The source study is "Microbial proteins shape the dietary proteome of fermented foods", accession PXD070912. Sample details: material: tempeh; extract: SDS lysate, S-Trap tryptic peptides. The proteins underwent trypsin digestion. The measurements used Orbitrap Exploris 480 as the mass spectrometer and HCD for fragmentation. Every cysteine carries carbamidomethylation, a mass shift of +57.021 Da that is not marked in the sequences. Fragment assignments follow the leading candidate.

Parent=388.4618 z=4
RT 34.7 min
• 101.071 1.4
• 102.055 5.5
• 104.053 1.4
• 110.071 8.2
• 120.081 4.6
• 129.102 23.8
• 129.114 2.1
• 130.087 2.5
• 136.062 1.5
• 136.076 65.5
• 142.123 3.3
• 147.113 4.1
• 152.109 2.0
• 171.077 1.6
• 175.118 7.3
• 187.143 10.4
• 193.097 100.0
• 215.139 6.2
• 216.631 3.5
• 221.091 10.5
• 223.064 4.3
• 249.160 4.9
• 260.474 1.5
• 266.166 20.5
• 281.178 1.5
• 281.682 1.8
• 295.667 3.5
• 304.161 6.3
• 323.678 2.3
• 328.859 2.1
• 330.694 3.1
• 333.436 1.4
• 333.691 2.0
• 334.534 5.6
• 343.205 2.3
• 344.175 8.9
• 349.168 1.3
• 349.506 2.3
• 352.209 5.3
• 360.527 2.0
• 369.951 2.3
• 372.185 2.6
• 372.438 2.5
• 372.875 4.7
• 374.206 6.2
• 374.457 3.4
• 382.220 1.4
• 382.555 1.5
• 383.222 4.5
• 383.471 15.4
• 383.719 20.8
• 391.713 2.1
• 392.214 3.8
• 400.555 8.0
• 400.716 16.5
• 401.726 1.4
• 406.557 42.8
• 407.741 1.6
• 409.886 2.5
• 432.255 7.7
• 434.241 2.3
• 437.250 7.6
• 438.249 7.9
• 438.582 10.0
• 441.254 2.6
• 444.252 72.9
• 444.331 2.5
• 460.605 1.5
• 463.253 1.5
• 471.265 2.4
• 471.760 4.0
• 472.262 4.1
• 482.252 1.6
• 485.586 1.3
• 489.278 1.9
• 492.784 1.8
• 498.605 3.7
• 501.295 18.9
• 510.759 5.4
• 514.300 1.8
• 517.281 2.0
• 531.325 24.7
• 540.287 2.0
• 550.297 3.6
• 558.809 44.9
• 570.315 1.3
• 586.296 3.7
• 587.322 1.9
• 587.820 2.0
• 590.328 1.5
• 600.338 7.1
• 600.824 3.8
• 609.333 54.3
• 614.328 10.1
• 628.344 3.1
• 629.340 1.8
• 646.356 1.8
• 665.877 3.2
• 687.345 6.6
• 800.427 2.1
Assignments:
* 175.118 = y1 +R
* 304.161 = y2 +E
* 432.255 = y3 +K
* 216.631 = y3 2+
* 531.325 = y4 +V
* 266.166 = y4 2+
* 646.356 = y5 +D
* 323.678 = y5 2+
* 401.726 = y6 2+ +R
* 437.250 = y7 2+ +A
* 501.295 = y8 2+ +K
* 334.534 = y8 3+
* 558.809 = y9 2+ +D
* 372.875 = y9 3+
* 609.333 = y10 2+ +T
* 406.557 = y10 3+
* 665.877 = y11 2+ +L
* 444.252 = y11 3+
* 498.605 = y12 3+ +Y
* 374.206 = y12 4+
* 221.091 = b2 +GY
* 510.759 = b9 2+
* 514.300 = y4-NH3
* 628.344 = y5-H2O
* 492.784 = y8-NH3 2+
* 550.297 = y9-NH3 2+
* 600.824 = y10-NH3 2+
* 193.097 = a2
* 187.143 = internal LT-CO
* 215.139 = internal LT
* 471.265 = internal DKAR
* 102.055 = imm. E
* 129.114 = imm. R
* 136.076 = imm. Y
* 374.457 = y12 4+ isotope
Sequence: GYLTDKARDVKER (very high, 99%)
Modifications: none
Elemental formula: C66H111N21O22
Theoretical neutral mass: 1549.8213 Da
Mass error: -2.0 ppm
Share of listed intensity explained: 68%
Bonds covered: 12 of 12
Order taken from the database: none